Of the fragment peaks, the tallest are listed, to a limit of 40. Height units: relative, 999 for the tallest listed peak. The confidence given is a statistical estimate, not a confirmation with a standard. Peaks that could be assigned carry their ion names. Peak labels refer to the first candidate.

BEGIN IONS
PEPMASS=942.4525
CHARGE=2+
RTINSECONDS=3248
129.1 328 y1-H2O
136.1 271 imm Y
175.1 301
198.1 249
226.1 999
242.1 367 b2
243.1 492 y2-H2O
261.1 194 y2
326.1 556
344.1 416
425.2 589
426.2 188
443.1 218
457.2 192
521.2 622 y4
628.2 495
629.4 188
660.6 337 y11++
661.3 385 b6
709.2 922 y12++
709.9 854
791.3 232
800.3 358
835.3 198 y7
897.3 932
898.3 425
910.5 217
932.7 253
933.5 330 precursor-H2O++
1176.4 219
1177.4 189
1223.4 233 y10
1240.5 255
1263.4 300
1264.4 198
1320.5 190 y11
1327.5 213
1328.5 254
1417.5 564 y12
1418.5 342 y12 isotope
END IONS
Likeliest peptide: [+42.0106]-AQPQPPPYQAQDPYNK
Chance of being right: 0.90
Mods: acetylation on the N-terminus | Precursor mass error: +2.9 ppm | Intensity explained: 38% | Bond coverage: 7 of 15 | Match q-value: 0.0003 | From protein: LITAF domain-containing protein (A0A913WXT8) | Protein positions: 2-17

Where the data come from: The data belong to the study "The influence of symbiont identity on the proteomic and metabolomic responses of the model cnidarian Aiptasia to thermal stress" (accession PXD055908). Sample from Exaiptasia diaphana. Recorded for this sample: material: host tissue fraction (symbionts removed). Protease used: trypsin. How were the spectra acquired? On Orbitrap Fusion Lumos, using HCD. Low-resolution MS/MS; allow 0.5 m/z on fragment masses.